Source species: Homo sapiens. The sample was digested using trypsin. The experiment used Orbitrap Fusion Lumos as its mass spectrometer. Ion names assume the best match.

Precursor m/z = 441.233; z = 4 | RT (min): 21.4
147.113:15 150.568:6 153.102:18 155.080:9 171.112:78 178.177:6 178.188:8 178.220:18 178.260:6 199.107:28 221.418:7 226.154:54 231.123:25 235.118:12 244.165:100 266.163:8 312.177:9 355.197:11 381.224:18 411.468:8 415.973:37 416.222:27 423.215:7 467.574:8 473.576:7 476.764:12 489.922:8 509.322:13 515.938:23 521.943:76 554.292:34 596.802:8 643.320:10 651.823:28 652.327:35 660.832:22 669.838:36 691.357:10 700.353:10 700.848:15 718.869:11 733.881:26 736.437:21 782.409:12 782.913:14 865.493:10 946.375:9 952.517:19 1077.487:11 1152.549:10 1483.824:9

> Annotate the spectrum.
147.113 y1 +K, 244.165 y2 +P, 381.224 y3 +H, 509.322 y4 +K, 736.437 y6 +NL, 865.493 y7 +E, 952.517 y8 +S, 476.764 y8^2, 669.838 y11^2 +EEQ, 733.881 y12^2 +K, 782.409 y13^2 +P, 521.943 y13^3, 554.292 y14^3 +P, 415.973 y14^4, 199.107 b2 +TP, 691.357 b12^2, 226.154 y2-H2O, 596.802 y10-NH3^2, 660.832 y11-H2O^2, 171.112 a2, 235.118 internal HP, 266.163 internal KH, 355.197 internal PKE, 416.222 y14^4 isotope, 782.913 y13^2 isotope

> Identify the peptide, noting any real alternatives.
{"TPPKEEQSENLKHPK": "confident, 99%"}